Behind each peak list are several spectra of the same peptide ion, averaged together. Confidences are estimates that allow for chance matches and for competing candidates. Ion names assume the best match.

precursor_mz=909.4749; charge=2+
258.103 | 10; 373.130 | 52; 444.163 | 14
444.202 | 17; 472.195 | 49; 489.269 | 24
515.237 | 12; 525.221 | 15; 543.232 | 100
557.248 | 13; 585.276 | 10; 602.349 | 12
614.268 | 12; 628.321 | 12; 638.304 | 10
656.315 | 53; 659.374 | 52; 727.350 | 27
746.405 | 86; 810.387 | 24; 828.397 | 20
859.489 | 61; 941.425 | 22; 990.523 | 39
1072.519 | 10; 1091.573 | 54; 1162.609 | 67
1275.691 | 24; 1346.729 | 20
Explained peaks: [(258.10, "b_3"), (373.13, "b_4"), (444.20, "a_5"), (472.20, "b_5"), (489.27, "y_4"), (515.24, "a_6"), (525.22, "b_6-H2O"), (543.23, "b_6"), (602.35, "y_5"), (628.32, "a_7"), (638.30, "b_7-H2O"), (656.32, "b_7"), (659.37, "y_6"), (727.35, "b_8"), (746.41, "y_7"), (810.39, "b_9-H2O"), (828.40, "b_9"), (859.49, "y_8"), (941.43, "b_10-H2O"), (990.52, "y_9"), (1072.52, "b_11"), (1091.57, "y_10"), (1162.61, "y_11"), (1275.69, "y_12"), (1346.73, "y_13")]
Match: DAADVAIATMLSGIQVSR [0.99]
Formula: C76H132N22O27S | Intensity explained: 95%

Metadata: Sample from Zea mays. Fragmentation was done with CID.